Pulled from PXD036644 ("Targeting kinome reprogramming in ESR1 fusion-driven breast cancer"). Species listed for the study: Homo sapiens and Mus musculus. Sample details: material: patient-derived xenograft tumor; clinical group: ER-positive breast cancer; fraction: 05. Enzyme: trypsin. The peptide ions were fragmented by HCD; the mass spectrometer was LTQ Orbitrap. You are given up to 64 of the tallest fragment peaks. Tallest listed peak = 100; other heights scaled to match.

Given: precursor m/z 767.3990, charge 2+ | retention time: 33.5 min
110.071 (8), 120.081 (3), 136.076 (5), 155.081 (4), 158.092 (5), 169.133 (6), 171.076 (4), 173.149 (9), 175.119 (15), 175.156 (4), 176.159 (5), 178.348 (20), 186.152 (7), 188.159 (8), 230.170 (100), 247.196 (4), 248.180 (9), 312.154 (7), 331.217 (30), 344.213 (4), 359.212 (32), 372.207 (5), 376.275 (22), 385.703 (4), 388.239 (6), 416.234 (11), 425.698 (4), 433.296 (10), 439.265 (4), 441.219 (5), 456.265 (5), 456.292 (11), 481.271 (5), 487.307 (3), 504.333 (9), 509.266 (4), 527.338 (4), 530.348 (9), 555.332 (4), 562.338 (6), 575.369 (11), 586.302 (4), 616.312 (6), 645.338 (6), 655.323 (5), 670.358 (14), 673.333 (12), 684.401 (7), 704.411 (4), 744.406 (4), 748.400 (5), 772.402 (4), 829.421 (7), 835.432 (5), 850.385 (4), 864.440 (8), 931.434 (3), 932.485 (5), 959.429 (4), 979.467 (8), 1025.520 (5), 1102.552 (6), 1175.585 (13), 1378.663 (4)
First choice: (+229.16)-EPVDC(+57.02)EAQK(+229.16)
Reliability: firm, 99%
PTMs: a TMT 6/10/11-plex tag on the N-terminus, carbamidomethylation on C5 and a TMT 6/10/11-plex tag on K9
Elemental formula: C59[13C]8H110N14[15N]2O22S
Calculated monoisotopic mass: 1532.7910 Da
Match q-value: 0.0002
Precursor neutral mass: 1532.783 Da
Order taken from the database: none
Explained peaks: tag ion 230.170 | b1 359.212 | a1 331.217 | y1 376.275 | b4 670.358 | y8 1175.585 | y3 575.369 | y2 504.333 | y6 979.467 | y5 864.440 | internal PVD 312.154 | b2 456.265 | b6 959.429 | b3 555.332 | a3 527.338 | y4 704.411 | y2-NH3 487.307 | a6 931.434